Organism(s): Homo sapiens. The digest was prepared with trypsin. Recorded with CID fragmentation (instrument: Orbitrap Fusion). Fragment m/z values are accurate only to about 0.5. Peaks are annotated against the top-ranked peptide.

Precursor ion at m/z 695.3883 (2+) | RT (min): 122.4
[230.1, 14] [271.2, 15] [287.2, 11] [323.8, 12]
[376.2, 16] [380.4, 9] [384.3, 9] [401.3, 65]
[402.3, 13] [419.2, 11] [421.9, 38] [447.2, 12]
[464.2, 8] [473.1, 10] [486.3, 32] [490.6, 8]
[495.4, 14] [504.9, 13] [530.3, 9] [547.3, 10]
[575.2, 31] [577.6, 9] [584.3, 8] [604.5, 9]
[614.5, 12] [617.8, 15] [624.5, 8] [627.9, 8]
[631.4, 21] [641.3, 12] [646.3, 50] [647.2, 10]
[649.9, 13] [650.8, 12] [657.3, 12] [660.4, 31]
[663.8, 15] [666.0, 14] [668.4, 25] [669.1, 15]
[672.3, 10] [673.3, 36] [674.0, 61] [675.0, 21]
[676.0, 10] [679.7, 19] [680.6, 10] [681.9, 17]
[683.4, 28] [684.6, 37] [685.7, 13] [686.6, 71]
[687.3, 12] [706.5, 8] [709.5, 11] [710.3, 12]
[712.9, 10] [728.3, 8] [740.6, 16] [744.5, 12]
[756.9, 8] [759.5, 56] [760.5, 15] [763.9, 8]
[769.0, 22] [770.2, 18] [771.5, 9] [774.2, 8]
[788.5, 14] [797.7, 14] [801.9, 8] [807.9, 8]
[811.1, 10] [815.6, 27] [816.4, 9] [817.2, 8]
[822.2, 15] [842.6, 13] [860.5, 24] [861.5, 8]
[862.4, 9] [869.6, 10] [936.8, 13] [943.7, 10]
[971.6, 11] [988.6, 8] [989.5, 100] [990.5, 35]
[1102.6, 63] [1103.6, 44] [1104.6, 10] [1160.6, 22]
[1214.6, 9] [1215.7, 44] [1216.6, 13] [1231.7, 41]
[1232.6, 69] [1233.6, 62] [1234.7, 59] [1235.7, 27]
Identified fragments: 401.3 [y(3)+ +LLR], 530.3 [y(4)+ +E], 631.4 [y(5)+ +T], 744.5 [y(6)+ +L], 815.6 [y(7)+ +A], 943.7 [y(8)+ +Q], 1103.6 [y(9)+ +C[+57.0215]], 287.2 [b(1)+ +[+229.1629]-G], 447.2 [b(2)+ +C[+57.0215]], 575.2 [b(3)+ +Q], 646.3 [b(4)+ +A], 759.5 [b(5)+ +L], 860.5 [b(6)+ +T], 989.5 [b(7)+ +E], 1102.6 [b(8)+ +L], 1215.7 [b(9)+ +L], 271.2 [y(2)-NH3+], 384.3 [y(3)-NH3+], 419.2 [a(2)+], 547.3 [a(3)+], 686.6 [precursor-H2O++], 402.3 [y(3)+ M+1], 647.2 [b(4)+ M+1], 760.5 [b(5)+ M+1], 816.4 [y(7)+ M+1], 861.5 [b(6)+ M+1], 990.5 [b(7)+ M+1], 1104.6 [y(9)+ M+1], 1216.6 [b(9)+ M+1]
Rank 1: [+229.1629]-GC[+57.0215]QALTELLR 0.99
Mods: a TMT 6/10/11-plex tag on the N-terminus and carbamidomethylation on C2
Chemical formula: C56[13C]4H105N16[15N]O18S
Calculated monoisotopic mass: 1388.7649 Da
Mass error: -2.0 ppm
Backbone bonds with an ion: 9 of 9
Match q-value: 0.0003
From protein: Signal-induced proliferation-associated 1-like protein 3 (SIPA1L3, O60292)
Organism: Homo sapiens